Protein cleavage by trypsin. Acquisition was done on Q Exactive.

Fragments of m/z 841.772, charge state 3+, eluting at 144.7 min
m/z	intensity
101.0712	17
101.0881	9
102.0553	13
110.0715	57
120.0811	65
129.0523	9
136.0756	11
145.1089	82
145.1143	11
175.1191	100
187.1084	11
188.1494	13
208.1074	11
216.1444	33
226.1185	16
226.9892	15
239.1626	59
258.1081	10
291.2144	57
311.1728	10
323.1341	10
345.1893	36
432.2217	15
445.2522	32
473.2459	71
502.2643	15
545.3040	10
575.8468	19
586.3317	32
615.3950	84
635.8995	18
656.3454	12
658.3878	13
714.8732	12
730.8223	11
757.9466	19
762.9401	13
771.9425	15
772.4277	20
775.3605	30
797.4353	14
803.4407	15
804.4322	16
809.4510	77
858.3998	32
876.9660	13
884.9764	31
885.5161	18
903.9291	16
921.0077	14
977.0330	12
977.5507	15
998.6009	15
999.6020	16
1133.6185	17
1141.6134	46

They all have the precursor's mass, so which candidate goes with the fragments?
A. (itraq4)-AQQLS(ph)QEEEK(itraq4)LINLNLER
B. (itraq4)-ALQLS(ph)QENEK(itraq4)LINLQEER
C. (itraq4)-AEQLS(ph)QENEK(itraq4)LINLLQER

C; (itraq4)-AEQLS(ph)QENEK(itraq4)LINLLQER. Matched b and y ions per candidate: 3 for A, 2 for B and 12 for C.

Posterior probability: 0.99
Assignments:
175.1191	y(1)
145.1089	tag ion
473.2459	b(3)
345.1893	b(2)
216.1444	b(1)
445.2522	a(3)
586.3317	b(4)
772.4277	y(6)
885.5161	y(7)
635.8995	y(9)^2
101.0712	imm Q
999.6020	y(8) M+1
432.2217	y(3)
998.6009	y(8)
188.1494	a(1)
658.3878	y(5)
102.0553	imm E
545.3040	y(4)